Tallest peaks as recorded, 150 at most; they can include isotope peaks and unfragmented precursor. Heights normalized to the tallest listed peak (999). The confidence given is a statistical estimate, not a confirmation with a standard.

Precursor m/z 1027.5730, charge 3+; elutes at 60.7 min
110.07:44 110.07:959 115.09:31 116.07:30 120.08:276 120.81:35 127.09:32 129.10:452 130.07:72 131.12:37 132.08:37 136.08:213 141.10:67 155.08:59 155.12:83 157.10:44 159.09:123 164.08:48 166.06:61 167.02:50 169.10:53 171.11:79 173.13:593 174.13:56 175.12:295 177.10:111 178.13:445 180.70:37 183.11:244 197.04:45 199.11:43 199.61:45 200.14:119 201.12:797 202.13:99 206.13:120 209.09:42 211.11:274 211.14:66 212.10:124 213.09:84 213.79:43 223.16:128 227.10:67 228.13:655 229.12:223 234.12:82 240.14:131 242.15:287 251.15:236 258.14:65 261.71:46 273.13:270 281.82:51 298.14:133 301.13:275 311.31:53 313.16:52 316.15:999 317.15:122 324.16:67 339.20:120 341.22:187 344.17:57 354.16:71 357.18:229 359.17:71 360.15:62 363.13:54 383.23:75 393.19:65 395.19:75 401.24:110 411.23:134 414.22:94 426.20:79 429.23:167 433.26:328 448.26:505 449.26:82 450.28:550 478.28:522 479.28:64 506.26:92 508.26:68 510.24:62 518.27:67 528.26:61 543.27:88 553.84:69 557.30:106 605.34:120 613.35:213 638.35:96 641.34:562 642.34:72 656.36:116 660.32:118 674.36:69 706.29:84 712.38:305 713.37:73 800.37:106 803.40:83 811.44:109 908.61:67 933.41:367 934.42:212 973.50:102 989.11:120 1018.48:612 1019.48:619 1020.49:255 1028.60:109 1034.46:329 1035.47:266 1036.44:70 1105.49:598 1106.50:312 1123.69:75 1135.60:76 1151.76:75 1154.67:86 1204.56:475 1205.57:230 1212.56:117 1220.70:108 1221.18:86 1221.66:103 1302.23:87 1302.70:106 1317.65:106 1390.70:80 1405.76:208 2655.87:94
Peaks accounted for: 110.07 = H immonium | 228.13 = b2 | 1105.49 = y10 | 641.34 = b5 | 450.28 = a4 | 478.28 = b4 | 1204.56 = y11 | 933.41 = y8 | 1034.46 = y9 | 1106.50 = y10 13C | 712.38 = b6 | 211.11 = b2-NH3 | 1035.47 = y9 13C | 1205.57 = y11 13C | 613.35 = a5 | 136.08 = Y immonium | 341.22 = b3 | 159.09 = W immonium | 200.14 = a2 | 811.44 = b7 | 1220.70 = y22++ | 1317.65 = y12 | 414.22 = LHY internal | 1302.23 = y23++ | 706.29 = y5 | 642.34 = b5 13C | 479.28 = b4 13C | 528.26 = NLHY internal
Top candidate: LNLHYAVVSKRKILQLVATGAVRDWDD
Estimated probability: 0.90
Modified residues: none
Chemical formula: C139H226N40O39
Theoretical neutral mass: 3079.6931 Da
Error: +1.3 ppm
Explained intensity: 35%
From protein: Glutamine--tRNA ligase (QARS1, P47897)
Location: 487-513
Precursor neutral mass: 3079.697 Da
Stretches of unproven order: L1-N2, V8-Q15, G20-V22, R23-D27

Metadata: The sample material stems from Homo sapiens. The peptide ions were fragmented by HCD.